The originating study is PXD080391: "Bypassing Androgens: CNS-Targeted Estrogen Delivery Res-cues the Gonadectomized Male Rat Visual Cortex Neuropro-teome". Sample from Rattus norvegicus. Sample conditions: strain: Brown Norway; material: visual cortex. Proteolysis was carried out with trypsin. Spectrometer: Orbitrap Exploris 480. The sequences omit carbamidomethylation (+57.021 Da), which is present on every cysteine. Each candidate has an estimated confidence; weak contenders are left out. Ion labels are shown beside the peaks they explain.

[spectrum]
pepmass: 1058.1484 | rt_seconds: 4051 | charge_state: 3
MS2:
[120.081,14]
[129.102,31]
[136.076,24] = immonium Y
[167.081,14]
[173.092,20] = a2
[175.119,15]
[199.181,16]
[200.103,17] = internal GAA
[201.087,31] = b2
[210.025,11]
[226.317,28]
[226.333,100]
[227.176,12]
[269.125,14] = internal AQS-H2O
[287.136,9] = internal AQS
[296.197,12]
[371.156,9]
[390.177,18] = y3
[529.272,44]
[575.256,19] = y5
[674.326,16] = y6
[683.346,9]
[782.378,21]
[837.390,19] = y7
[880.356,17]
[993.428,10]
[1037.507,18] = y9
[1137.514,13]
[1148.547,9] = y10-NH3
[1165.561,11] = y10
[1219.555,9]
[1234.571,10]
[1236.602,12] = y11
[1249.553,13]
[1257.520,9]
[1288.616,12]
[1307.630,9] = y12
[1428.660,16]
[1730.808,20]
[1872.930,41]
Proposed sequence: AEMN[Deamidated]GLAAQGKYEGSGDGGAAAQSLYVANHAY
Estimated probability: 55%
Could also be: AEMNGLAAQGKYEGSGDGGAAAQSLYVANHAY picked at isotope +1 5%
Deamidation and a 13C precursor both add about 1 Da.